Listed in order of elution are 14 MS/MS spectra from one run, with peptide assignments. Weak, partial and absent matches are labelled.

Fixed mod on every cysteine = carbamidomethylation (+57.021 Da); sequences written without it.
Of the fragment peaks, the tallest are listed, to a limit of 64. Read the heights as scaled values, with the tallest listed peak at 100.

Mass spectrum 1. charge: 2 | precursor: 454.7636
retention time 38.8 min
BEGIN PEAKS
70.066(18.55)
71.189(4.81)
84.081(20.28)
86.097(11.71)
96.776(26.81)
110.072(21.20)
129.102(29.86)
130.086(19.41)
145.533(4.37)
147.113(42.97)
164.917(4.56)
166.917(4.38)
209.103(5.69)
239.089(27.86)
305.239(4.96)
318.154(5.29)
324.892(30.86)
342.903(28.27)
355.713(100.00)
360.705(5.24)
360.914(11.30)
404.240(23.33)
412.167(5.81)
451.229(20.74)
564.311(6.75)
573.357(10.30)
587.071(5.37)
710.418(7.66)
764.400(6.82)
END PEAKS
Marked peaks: no assignments
Candidate sequences: unidentified
Measured neutral mass: 907.513 Da

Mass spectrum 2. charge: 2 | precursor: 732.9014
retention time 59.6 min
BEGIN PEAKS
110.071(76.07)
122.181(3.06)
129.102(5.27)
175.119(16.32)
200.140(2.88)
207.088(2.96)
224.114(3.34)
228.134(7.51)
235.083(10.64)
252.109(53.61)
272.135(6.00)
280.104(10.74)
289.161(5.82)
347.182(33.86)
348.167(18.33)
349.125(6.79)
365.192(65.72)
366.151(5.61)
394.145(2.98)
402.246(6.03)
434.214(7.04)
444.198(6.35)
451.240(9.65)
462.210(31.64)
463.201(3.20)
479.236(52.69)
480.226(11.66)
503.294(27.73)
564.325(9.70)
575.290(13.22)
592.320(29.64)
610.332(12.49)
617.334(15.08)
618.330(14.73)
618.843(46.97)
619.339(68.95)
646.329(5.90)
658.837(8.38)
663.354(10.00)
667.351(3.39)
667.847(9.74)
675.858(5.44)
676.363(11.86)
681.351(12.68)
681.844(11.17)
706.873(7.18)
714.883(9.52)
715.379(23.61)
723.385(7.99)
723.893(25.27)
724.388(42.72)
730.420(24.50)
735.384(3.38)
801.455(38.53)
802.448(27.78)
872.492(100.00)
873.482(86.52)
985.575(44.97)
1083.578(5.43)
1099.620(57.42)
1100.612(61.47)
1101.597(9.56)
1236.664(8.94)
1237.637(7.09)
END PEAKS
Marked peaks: no assignments
Candidate sequences: no reliable match
Measured neutral mass: 1463.788 Da
Part of the spectrum fits: INHNIAALNTLNR, 2+, precursor 732.41. Ions: y1 175.119, b2 228.134, y2 289.161, b3 365.192, y3 402.246, b4 479.236, y4 503.294, b5 592.320, y5 617.334, b6 663.354, y6 730.420, y7 801.455, y8 872.492, y9 985.575, y10 1099.620

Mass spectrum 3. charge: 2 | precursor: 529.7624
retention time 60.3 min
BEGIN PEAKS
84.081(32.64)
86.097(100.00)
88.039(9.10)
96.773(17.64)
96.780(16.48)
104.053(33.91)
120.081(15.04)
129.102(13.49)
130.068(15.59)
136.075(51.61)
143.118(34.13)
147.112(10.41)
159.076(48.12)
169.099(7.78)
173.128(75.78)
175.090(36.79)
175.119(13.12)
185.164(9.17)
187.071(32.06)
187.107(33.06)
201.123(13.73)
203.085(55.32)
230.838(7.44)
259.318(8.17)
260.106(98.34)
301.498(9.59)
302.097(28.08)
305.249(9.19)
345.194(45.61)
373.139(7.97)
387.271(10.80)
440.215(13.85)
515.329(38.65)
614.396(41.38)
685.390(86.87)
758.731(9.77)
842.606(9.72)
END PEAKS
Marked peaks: no assignments
Candidate sequences: unassigned
Measured neutral mass: 1057.510 Da

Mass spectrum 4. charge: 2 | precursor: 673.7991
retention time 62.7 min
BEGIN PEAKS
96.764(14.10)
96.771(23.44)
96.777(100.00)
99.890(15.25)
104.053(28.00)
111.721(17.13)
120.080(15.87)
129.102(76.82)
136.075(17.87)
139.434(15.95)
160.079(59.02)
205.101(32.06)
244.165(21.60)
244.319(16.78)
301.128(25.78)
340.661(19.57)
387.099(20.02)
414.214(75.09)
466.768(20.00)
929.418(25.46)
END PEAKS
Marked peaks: [(104.053, "Imm-M"), (120.080, "Imm-F"), (129.102, "y1-H2O"), (205.101, "a2"), (929.418, "y7")]
Candidate sequences:
* MTGQTEEFFEK (toss-up)
Measured neutral mass: 1345.584 Da

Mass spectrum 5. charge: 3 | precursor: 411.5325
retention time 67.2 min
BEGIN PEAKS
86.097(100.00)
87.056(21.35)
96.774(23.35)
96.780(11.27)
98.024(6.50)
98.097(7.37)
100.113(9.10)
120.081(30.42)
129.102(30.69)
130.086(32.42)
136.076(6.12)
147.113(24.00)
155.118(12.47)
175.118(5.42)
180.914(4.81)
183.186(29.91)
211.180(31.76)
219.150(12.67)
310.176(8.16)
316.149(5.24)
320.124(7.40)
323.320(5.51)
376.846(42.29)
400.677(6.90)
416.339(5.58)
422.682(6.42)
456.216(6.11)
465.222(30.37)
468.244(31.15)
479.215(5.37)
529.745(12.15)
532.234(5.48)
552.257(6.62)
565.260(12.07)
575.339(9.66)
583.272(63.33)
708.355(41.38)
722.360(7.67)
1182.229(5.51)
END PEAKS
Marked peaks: no assignments
Candidate sequences: no peptide assigned
Measured neutral mass: 1231.576 Da

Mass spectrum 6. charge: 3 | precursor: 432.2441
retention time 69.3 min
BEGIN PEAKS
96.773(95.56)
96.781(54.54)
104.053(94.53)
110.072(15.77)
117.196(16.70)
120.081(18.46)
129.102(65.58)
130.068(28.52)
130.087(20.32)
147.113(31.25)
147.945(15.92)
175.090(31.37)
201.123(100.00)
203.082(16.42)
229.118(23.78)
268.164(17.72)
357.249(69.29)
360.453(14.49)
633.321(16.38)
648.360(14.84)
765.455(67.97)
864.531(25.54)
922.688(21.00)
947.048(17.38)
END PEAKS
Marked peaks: [(104.053, "Imm-M"), (110.072, "Imm-H"), (129.102, "y1-H2O"), (130.087, "y1-NH3"), (147.113, "y1"), (175.090, "a2"), (201.123, "internal DI-CO"), (203.082, "b2"), (229.118, "internal DI"), (357.249, "y3"), (765.455, "y7"), (864.531, "y8")]
Candidate sequences:
* MADIVASHLPLK (very likely)
Formula: C58H99N15O16S
Calculated monoisotopic mass: 1293.7115 Da
Share of listed intensity explained: 63%
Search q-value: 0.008
Protein's organism: Bacillus subtilis
Measured neutral mass: 1293.710 Da
Residues whose order the peaks leave open: M1-A2, D3-I4, A6-L9, P10-L11

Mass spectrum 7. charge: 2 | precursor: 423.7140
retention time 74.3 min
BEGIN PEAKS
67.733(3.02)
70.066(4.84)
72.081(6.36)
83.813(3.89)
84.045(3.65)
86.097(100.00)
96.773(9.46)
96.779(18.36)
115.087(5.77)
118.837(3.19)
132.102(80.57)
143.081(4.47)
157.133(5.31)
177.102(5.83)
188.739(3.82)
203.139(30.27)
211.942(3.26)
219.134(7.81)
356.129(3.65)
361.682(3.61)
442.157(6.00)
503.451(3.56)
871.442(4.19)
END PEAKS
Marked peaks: no assignments
Candidate sequences: no reliable match
Measured neutral mass: 845.413 Da

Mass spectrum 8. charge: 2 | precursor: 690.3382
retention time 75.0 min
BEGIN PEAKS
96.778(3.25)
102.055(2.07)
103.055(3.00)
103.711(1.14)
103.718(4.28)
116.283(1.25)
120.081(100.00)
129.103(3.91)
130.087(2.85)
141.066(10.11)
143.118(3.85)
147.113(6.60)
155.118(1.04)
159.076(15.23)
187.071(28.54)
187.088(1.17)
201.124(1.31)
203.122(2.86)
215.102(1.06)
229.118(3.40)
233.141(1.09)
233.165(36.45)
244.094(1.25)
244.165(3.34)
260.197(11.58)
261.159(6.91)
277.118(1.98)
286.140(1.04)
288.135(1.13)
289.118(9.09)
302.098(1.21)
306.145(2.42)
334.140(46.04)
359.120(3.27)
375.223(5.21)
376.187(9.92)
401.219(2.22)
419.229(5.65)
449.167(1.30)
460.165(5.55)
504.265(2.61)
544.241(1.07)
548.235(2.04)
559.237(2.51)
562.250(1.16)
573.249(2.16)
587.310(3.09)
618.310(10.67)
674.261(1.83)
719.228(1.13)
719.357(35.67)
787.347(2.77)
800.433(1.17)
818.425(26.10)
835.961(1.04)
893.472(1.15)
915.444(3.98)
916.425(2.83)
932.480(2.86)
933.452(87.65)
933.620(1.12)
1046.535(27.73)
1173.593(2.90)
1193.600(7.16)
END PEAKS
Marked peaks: no assignments
Candidate sequences: no reliable match
Measured neutral mass: 1378.662 Da

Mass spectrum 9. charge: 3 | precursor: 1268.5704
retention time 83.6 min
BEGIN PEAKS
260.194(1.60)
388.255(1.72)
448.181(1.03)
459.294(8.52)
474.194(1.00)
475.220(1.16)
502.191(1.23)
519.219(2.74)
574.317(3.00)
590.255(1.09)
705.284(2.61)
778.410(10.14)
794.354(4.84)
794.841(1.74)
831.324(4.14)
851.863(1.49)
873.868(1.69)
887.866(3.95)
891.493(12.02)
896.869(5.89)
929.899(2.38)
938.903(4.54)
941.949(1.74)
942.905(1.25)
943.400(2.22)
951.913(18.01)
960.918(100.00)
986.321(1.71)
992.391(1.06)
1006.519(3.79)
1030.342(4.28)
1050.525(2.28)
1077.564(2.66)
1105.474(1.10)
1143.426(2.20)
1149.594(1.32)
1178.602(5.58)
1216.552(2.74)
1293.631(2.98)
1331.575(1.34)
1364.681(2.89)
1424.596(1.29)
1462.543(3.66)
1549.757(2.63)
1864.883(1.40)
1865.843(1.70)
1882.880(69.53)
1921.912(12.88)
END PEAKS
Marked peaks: no assignments
Candidate sequences: not identified
Measured neutral mass: 3802.689 Da

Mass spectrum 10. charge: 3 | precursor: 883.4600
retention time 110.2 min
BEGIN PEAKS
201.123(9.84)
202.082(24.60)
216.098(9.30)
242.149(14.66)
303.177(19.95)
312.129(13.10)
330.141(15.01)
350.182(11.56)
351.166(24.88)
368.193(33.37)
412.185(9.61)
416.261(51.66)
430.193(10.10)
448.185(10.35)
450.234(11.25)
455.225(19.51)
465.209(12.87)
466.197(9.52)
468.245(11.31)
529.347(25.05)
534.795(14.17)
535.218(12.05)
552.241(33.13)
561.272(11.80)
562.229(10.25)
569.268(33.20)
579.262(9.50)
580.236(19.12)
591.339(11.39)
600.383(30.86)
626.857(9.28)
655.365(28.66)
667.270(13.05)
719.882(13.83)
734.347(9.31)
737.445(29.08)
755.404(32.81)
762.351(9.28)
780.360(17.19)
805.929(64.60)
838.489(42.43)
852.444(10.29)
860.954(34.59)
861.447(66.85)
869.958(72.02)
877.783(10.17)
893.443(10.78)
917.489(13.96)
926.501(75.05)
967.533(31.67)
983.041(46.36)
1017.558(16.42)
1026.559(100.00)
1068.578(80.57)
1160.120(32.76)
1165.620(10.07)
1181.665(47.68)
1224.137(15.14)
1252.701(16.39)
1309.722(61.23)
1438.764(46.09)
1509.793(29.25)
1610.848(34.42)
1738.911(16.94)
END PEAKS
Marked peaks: no assignments
Candidate sequences: not identified
Measured neutral mass: 2647.358 Da

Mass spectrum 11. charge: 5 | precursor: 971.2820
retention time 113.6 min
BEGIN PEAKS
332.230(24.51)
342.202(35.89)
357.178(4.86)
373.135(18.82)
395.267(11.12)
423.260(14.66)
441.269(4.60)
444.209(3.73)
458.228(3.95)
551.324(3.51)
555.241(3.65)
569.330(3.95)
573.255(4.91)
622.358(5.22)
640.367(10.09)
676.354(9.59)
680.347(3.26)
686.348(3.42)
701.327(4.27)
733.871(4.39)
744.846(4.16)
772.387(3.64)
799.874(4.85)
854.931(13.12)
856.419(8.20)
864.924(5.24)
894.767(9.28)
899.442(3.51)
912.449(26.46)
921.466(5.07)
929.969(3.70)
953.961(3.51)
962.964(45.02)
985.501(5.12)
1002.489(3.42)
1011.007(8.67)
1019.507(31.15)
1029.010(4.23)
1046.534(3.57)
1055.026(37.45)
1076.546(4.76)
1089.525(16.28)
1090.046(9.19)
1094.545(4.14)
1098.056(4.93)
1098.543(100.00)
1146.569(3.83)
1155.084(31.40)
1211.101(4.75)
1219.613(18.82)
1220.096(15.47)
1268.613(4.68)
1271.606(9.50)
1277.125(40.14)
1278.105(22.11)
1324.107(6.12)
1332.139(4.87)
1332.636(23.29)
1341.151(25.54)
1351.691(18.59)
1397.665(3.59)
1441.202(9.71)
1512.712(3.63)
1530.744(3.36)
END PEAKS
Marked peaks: no assignments
Candidate sequences: no peptide assigned
Measured neutral mass: 4851.374 Da

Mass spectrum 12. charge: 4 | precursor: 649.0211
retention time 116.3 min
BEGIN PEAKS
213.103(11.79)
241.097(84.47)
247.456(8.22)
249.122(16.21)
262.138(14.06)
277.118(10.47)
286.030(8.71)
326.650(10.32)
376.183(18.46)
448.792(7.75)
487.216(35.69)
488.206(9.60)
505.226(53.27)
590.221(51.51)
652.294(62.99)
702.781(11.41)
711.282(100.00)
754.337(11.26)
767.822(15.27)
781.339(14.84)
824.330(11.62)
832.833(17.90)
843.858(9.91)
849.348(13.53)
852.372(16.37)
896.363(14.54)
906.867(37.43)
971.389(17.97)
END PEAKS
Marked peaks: no assignments
Candidate sequences: no peptide assigned
Measured neutral mass: 2592.055 Da

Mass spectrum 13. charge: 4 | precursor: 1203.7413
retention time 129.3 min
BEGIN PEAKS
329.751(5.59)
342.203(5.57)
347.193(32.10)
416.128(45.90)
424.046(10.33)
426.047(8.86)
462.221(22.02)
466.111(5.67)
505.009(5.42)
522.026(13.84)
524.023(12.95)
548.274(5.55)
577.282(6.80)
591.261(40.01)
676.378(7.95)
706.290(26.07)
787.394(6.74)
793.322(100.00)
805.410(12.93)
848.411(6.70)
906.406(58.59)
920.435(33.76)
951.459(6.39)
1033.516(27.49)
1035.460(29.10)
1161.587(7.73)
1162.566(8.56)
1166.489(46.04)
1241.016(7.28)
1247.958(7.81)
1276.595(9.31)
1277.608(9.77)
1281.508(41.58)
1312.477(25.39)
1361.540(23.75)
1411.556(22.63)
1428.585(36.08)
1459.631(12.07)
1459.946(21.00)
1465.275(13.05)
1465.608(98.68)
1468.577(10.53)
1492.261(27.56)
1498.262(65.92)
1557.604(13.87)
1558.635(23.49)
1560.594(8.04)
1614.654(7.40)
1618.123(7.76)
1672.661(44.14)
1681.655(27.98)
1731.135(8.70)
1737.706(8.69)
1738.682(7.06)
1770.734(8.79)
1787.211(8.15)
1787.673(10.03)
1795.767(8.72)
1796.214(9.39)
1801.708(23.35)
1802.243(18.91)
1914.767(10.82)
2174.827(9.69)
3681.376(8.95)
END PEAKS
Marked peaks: no assignments
Candidate sequences: no confident match
Measured neutral mass: 4810.936 Da

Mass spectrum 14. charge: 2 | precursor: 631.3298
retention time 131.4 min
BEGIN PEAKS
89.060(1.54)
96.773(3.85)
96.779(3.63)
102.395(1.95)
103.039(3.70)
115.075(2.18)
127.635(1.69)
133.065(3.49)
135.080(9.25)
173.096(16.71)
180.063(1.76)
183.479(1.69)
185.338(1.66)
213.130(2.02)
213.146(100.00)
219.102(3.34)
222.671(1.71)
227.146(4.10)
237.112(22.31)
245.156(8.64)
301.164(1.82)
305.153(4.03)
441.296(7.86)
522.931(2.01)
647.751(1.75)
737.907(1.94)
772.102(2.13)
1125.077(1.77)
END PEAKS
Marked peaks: no assignments
Candidate sequences: no reliable match
Measured neutral mass: 1260.645 Da

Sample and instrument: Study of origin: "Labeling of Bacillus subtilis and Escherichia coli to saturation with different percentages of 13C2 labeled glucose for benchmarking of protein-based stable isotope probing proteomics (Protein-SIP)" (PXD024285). The study covers Escherichia coli and Bacillus subtilis subsp. subtilis 6051-HGW. Conditions of this sample: strain: ATCC 6051; material: cells; medium: Bacillus minimal medium with glucose; treatment: glucose-2-13C labeling; dose: 0% 13C2 glucose (natural abundance). The protease used was trypsin. Instrument = Q Exactive Plus; fragmentation = HCD.